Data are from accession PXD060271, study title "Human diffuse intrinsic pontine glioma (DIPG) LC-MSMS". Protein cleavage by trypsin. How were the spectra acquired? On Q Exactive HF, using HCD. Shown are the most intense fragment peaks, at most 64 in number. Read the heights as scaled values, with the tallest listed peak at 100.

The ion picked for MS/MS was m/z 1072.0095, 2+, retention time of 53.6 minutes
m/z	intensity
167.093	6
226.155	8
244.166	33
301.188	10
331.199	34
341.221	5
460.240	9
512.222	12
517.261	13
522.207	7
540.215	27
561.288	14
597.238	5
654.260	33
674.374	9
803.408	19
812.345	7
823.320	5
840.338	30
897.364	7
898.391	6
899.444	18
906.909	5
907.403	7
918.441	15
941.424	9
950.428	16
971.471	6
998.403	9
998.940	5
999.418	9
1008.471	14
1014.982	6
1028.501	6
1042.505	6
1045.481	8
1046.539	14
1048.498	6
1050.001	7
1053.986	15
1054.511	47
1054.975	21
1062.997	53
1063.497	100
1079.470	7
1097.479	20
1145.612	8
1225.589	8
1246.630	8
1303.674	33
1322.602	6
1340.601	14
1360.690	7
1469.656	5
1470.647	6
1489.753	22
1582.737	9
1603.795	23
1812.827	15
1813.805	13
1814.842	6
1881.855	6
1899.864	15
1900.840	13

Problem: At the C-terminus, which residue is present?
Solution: K (lysine).

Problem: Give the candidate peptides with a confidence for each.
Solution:
- GGSGSH[+57.0215]NWGTVKDELTESPK (prob. 90%)

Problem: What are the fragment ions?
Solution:
* 1063.497 = precursor-NH3(2+)
* 1062.997 = precursor-H2O(2+)
* 331.199 = y3
* 1303.674 = y12
* 654.260 = b7
* 244.166 = y2
* 840.338 = b8
* 540.215 = b6
* 1603.795 = y14
* 1489.753 = y13
* 1097.479 = b11
* 803.408 = y7
* 899.444 = y15(2+)
* 950.428 = b18(2+)
* 1899.864 = b18
* 918.441 = y8
* 1812.827 = b17
* 561.288 = y5
* 1046.539 = y9
* 1340.601 = b13
* 512.222 = a6
* 941.424 = b18-H2O(2+)
* 460.240 = y4
* 1582.737 = b15
* 998.403 = b10
* 674.374 = y6
* 1145.612 = y10
* 1225.589 = b12
* 226.155 = y2-H2O
* 897.364 = b9
* 522.207 = b6-H2O
* 1079.470 = b11-H2O
* 907.403 = b17(2+) M+1
* 812.345 = a8
* 971.471 = y17(2+)
* 1322.602 = b13-H2O
* 1881.855 = b18-H2O
* 1014.982 = y18(2+)
* 1470.647 = b14 M+1
* 898.391 = b17-NH3(2+)
* 906.909 = b17(2+)
* 1469.656 = b14
* 823.320 = b8-NH3

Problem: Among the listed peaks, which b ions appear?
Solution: b6, b7, b8, b9, b10, b11, b12, b13, b14, b15, b17 and b18.

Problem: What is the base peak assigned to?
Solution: The peak at m/z 1063.497 comes from precursor-NH3(2+), that is, the whole peptide after loss of ammonia.